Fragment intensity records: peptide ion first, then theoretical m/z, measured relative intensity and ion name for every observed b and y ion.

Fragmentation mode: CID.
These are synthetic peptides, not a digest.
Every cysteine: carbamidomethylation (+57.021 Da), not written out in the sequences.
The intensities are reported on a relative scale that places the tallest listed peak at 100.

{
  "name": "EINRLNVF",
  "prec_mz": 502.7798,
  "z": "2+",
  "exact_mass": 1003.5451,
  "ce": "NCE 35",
  "ions": [[166.086, 37, "y1"], [243.134, 5, "b2"], [257.143, 1, "b4++"], [265.155, 28, "y2"], [313.685, 2, "b5++"], [357.177, 3, "b3"], [370.706, 7, "b6++"], [379.198, 11, "y3"], [381.716, 2, "y6++"], [420.240, 100, "b7++"], [438.259, 10, "y7++"], [492.282, 6, "y4"], [513.278, 5, "b4"], [626.362, 15, "b5"], [648.383, 5, "y5"], [740.405, 32, "b6"], [762.426, 18, "y6"], [839.473, 68, "b7"], [875.510, 1, "y7"]]
}

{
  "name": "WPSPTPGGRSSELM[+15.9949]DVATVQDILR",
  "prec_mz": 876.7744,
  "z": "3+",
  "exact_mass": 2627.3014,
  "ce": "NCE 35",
  "ions": [[284.139, 2, "b2"], [288.203, 1, "y2"], [371.171, 11, "b3"], [372.224, 2, "y6++"], [401.287, 8, "y3"], [458.267, 2, "y8++"], [468.224, 2, "b4"], [507.801, 2, "y9++"], [516.314, 4, "y4"], [565.314, 3, "y10++"], [569.272, 3, "b5"], [620.291, 2, "b12++"], [644.373, 14, "y5"], [666.325, 4, "b6"], [676.833, 4, "b13++"], [695.374, 2, "y12++"], [723.346, 2, "b7"], [743.441, 12, "y6"], [750.351, 5, "b14++"], [759.895, 2, "y13++"], [780.367, 3, "b8"], [803.411, 4, "y14++"], [807.865, 10, "b15++"], [844.489, 36, "y7"], [846.927, 11, "y15++"], [857.399, 17, "b16++"], [892.917, 4, "b17++"], [915.526, 40, "y8"], [924.978, 3, "y16++"], [936.469, 4, "b9"], [943.441, 4, "b18++"], [953.489, 3, "y17++"], [992.975, 2, "b19++"], [1014.594, 18, "y9"], [1023.501, 1, "b10"], [1030.526, 52, "y19++"], [1081.050, 8, "y20++"], [1110.533, 2, "b11"], [1114.518, 12, "b21++"], [1129.621, 100, "y10"], [1171.060, 4, "b22++"], [1173.092, 52, "y22++"], [1221.618, 27, "y23++"], [1227.602, 2, "b23++"], [1239.575, 4, "b12"], [1276.657, 2, "y11"], [1389.741, 3, "y12"]]
}

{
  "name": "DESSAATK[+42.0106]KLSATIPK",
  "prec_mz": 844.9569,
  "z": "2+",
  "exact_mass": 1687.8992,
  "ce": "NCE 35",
  "ions": [[244.166, 36, "y2"], [245.077, 7, "b2"], [332.109, 4, "b3"], [357.250, 13, "y3"], [429.276, 1, "y8++"], [458.297, 11, "y4"], [480.735, 2, "b9++"], [490.178, 4, "b5"], [514.329, 2, "y9++"], [529.334, 14, "y5"], [537.277, 2, "b10++"], [561.215, 11, "b6"], [564.853, 3, "y10++"], [580.793, 2, "b11++"], [600.372, 8, "y11++"], [616.366, 36, "y6"], [635.890, 21, "y12++"], [662.263, 7, "b7"], [666.836, 13, "b13++"], [679.406, 21, "y13++"], [722.922, 32, "y14++"], [723.378, 40, "b14++"], [729.451, 34, "y7"], [771.904, 8, "b15++"], [787.443, 67, "y15++"], [832.368, 16, "b8"], [857.545, 27, "y8"], [960.463, 9, "b9"], [1027.651, 31, "y9"], [1073.547, 39, "b10"], [1128.699, 44, "y10"], [1160.579, 16, "b11"], [1199.736, 27, "y11"], [1231.616, 11, "b12"], [1270.773, 9, "y12"], [1332.664, 15, "b13"], [1357.805, 3, "y13"], [1444.837, 3, "y14"], [1445.748, 100, "b14"], [1542.801, 1, "b15"]]
}

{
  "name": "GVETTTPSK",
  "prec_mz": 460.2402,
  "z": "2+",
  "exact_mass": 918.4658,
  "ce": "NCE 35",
  "ions": [[147.113, 2, "y1"], [157.097, 29, "b2"], [216.626, 1, "y4++"], [286.140, 17, "b3"], [331.198, 39, "y3"], [382.195, 72, "y7++"], [387.187, 20, "b4"], [431.729, 2, "y8++"], [432.245, 48, "y4"], [488.235, 18, "b5"], [533.293, 34, "y5"], [589.283, 16, "b6"], [634.341, 64, "y6"], [686.336, 1, "b7"], [763.383, 100, "y7"], [773.368, 4, "b8"]]
}

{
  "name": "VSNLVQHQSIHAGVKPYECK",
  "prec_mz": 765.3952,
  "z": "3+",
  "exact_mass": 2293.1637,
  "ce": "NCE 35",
  "ions": [[300.128, 1, "y4++"], [301.151, 6, "b3"], [307.143, 23, "y2"], [389.714, 2, "b7++"], [412.702, 2, "y6++"], [414.235, 14, "b4"], [436.186, 10, "y3"], [453.743, 1, "b8++"], [462.236, 2, "y7++"], [490.747, 17, "y8++"], [497.259, 3, "b9++"], [513.303, 13, "b5"], [526.266, 10, "y9++"], [553.801, 3, "b10++"], [594.795, 23, "y10++"], [599.249, 10, "y4"], [622.331, 43, "b11++"], [641.362, 7, "b6"], [651.337, 8, "y11++"], [657.849, 45, "b12++"], [686.360, 26, "b13++"], [694.853, 18, "y12++"], [696.302, 59, "y5"], [735.894, 40, "b14++"], [758.882, 2, "y13++"], [778.421, 8, "b7"], [799.942, 21, "b15++"], [824.397, 17, "y6"], [827.412, 60, "y14++"], [848.468, 2, "b16++"], [891.441, 49, "y15++"], [906.479, 11, "b8"], [923.466, 13, "y7"], [930.000, 7, "b17++"], [940.975, 98, "y16++"], [980.487, 38, "y8"], [993.511, 10, "b9"], [994.521, 100, "b18++"], [997.517, 17, "y17++"], [1051.524, 28, "y9"], [1054.539, 21, "y18++"], [1074.536, 21, "b19++"], [1098.055, 6, "y19++"], [1106.595, 17, "b10"], [1188.583, 10, "y10"], [1243.654, 6, "b11"], [1314.691, 3, "b12"], [1388.699, 3, "y12"], [1470.781, 3, "b14"]]
}